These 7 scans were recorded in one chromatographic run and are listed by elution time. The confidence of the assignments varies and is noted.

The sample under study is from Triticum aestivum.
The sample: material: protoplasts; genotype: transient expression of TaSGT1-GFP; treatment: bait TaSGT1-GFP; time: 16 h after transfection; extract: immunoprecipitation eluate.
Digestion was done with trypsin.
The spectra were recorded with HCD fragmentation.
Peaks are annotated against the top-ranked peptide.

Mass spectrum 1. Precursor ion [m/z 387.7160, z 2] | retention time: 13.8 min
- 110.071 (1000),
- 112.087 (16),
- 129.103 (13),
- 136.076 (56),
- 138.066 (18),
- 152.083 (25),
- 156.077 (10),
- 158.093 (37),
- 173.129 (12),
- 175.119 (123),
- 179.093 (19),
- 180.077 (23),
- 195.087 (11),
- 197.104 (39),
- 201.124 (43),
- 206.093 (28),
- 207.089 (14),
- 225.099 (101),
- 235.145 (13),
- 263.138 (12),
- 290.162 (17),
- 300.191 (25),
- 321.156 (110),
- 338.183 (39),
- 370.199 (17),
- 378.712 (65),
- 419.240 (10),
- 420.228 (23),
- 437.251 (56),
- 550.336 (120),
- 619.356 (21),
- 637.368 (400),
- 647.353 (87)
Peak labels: no ion series assigned
First choice: none found

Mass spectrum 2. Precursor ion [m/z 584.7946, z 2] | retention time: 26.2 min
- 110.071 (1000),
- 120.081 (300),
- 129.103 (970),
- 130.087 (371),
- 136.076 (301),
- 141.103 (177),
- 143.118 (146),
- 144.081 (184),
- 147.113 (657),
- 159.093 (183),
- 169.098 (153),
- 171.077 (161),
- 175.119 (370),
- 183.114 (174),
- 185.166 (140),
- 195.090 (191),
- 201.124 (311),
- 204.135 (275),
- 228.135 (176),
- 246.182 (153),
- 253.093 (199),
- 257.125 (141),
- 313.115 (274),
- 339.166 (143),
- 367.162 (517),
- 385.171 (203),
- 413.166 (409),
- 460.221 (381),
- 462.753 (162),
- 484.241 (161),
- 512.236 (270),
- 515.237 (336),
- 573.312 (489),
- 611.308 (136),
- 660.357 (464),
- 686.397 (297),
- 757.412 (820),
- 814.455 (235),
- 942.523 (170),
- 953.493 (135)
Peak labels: 147.113 y1 +K, 204.135 y2 +G, 253.093 b2 +HD, 129.103 y1-H2O, 130.087 y1-NH3, 110.071 imm. H, 136.076 imm. Y, 159.093 imm. W
First choice: HDIHYWLGK (0.90)
Calculated mass: 1167.5825 Da
Share of listed intensity explained: 32%

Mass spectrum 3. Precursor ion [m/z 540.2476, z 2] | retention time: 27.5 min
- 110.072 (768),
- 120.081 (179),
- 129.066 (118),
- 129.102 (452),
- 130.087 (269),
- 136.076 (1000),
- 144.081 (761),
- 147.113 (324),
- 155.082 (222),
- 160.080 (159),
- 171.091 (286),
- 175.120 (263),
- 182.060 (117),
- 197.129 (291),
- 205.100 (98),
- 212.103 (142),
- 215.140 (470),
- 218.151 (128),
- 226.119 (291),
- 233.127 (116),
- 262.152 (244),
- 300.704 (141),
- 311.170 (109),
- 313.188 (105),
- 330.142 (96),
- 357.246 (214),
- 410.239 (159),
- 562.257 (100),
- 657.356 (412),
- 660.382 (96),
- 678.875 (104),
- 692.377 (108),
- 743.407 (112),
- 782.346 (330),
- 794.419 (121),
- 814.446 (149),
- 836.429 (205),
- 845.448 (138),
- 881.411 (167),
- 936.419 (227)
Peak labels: no ion series assigned
First choice: unassigned

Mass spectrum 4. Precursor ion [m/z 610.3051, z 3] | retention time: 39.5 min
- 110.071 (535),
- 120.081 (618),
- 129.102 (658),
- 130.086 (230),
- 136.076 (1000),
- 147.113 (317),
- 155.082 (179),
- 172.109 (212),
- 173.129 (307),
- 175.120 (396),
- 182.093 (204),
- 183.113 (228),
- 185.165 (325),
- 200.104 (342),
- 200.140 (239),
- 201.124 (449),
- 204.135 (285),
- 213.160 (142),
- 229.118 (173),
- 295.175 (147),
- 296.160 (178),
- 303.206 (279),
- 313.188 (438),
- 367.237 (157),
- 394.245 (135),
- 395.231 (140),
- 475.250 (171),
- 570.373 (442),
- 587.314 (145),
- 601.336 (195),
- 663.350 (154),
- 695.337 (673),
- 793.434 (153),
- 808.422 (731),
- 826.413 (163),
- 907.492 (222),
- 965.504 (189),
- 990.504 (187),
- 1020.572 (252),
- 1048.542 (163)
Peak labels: 147.113 y1 +K, 793.434 y6, 965.504 y8 +TA, 129.102 y1-H2O, 130.086 y1-NH3, 200.140 a2, 120.081 imm. F, 136.076 imm. Y
First choice: QVSYGTEVTAFVEDRK (0.50)

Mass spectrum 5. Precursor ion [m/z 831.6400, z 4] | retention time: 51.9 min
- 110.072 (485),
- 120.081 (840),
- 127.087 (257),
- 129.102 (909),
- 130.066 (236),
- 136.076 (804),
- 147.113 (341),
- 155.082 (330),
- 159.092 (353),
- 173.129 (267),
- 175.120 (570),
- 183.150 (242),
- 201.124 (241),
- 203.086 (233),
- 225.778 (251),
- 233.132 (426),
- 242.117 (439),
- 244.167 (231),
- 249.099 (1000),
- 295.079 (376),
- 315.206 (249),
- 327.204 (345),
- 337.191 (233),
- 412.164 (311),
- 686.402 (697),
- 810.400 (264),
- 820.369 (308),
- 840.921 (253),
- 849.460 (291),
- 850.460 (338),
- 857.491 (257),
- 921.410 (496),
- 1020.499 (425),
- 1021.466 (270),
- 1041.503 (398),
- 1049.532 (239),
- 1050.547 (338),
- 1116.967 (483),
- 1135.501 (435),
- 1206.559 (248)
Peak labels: 175.120 y1 +R, 820.369 y6, 921.410 y7 +T, 1135.501 y9 +DV, 1206.559 y10 +A, 155.082 b2 +GP, 242.117 b3 +S, 337.191 b4-H2O, 127.087 a2, 110.072 imm. H, 120.081 imm. F, 136.076 imm. Y, 159.092 imm. W
First choice: GPSIWDPFVHTPGNIAENANADVTTDEYHR (0.60)

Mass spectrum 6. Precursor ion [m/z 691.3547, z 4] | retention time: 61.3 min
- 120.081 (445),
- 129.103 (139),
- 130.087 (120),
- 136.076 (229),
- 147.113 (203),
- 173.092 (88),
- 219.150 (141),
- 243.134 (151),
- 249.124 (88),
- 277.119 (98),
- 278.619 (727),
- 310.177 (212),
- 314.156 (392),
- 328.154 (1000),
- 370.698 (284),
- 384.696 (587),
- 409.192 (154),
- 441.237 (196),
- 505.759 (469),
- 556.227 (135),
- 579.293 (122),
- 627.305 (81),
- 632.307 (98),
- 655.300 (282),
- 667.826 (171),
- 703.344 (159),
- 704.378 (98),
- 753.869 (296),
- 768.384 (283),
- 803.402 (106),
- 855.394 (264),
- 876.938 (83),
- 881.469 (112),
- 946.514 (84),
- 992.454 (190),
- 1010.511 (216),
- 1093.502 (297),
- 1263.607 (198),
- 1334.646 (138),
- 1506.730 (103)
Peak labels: no ion series assigned
First choice: none found
Part of the spectrum fits: RDHM[Oxidation]VLLEFVTAAGITHGMDELYK (4+), giving 147.113 y1, 310.177 y2, 409.192 b3, 556.227 b4, 655.300 b5, 768.384 b6, 855.394 y7, 881.469 b7, 992.454 y8, 1010.511 b8, 1093.502 y9, 1263.607 y11, 1334.646 y12, 1506.730 y14

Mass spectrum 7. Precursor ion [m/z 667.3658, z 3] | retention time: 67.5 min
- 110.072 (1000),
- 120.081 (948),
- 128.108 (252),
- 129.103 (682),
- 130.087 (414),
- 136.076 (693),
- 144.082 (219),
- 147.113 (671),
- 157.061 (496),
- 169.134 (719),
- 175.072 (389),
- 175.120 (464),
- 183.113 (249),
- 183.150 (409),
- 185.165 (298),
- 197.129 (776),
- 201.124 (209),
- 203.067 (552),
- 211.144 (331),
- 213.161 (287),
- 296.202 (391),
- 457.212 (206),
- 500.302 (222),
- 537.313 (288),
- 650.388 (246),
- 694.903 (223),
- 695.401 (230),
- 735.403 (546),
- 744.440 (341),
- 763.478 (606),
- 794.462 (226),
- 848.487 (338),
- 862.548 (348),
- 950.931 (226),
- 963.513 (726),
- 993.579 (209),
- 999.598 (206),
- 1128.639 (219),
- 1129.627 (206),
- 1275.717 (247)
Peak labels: 147.113 y1 +K, 537.313 y4 +YNL, 650.388 y5 +L, 763.478 y6 +L, 862.548 y7 +V, 999.598 y8 +H, 500.302 y8++, 1128.639 y9 +E, 1275.717 y10 +F, 694.903 y11++ +L, 744.440 y12++ +V, 203.067 b2 +SD, 129.103 y1-H2O, 130.087 y1-NH3, 175.072 a2, 169.134 internal-PV-CO, 185.165 internal-VL-CO, 197.129 internal-PV, 213.161 internal-VL, 110.072 imm. H, 120.081 imm. F, 136.076 imm. Y, 695.401 y11++ iso1
First choice: SDNPVVLFEHVLLYNLK (0.99)
Calculated mass: 1999.0779 Da
Share of listed intensity explained: 65%